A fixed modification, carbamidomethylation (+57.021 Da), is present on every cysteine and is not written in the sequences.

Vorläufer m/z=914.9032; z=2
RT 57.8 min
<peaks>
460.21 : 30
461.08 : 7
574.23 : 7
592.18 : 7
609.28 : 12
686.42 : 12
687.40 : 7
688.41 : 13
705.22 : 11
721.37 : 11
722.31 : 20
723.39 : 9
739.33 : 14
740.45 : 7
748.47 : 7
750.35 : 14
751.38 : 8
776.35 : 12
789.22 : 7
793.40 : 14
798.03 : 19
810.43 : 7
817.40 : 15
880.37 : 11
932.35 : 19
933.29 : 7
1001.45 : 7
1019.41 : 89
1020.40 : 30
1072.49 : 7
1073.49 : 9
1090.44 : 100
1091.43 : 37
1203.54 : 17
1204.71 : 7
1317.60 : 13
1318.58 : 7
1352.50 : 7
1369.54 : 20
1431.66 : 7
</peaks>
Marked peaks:
460.21: y4
574.23: y5
688.41: y6
817.40: y7
932.35: y8
1019.41: y9
1090.44: y10
1203.54: y11
1317.60: y12
1431.66: y13
798.03: y14^2+
739.33: b6
810.43: b7
1369.54: b12
1001.45: y9-H2O
1072.49: y10-H2O
1073.49: y10-NH3
609.28: b5-NH3
721.37: b6-H2O
722.31: b6-NH3
793.40: b7-NH3
880.37: b8-NH3
1352.50: b12-NH3
461.08: y4 isotope
723.39: b6-NH3 isotope
740.45: b6 isotope
933.29: y8 isotope
1020.40: y9 isotope
1091.43: y10 isotope
1204.71: y11 isotope
1318.58: y12 isotope
Likeliest peptide: SFYNNLASDENNPESK
How sure: 0.99
Calculated monoisotopic mass: 1827.7911 Da
Precursor error: +0.4 ppm
Explained intensity: 87%
Bond coverage: 11 of 15
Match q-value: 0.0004
Source protein: Membrane lipoprotein (mhp640, Q5ZZR7)
Protein positions: 608-623
Organism: Mesomycoplasma hyopneumoniae

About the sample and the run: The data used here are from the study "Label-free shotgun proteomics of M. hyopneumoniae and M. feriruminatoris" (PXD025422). Species listed for the study: Mesomycoplasma hyopneumoniae 232 and Mycoplasma feriruminatoris. Conditions of this sample: strain: 232; material: cells; medium: Hayflick medium without glucose with 0.5% sodium pyruvate; time: 48 h growth. Digestion: trypsin. Mass spectrometer: LTQ Orbitrap Velos. Fragmentation method: CID. Low-resolution MS/MS; allow 0.5 m/z on fragment masses.